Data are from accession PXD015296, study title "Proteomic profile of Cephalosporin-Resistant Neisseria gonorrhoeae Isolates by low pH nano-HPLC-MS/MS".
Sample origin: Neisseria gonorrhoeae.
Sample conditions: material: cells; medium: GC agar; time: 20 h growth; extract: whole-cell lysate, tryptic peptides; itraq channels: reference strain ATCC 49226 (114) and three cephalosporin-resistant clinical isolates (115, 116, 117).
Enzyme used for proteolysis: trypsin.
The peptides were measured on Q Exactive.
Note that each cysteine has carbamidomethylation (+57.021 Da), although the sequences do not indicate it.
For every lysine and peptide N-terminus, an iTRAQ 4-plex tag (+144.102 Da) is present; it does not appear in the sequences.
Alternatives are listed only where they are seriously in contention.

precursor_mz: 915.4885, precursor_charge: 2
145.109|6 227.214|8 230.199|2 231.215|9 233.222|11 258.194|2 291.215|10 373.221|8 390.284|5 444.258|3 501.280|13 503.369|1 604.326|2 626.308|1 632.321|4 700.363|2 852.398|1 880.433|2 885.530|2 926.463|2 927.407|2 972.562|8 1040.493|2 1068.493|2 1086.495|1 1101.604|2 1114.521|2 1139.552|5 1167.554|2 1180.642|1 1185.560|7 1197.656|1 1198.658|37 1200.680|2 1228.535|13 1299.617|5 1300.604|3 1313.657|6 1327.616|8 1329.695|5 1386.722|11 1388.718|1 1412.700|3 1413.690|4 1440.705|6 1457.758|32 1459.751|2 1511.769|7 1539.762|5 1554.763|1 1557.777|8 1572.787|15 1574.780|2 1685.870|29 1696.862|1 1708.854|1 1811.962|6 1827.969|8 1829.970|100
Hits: unidentified
Precursor neutral mass: 1828.962 Da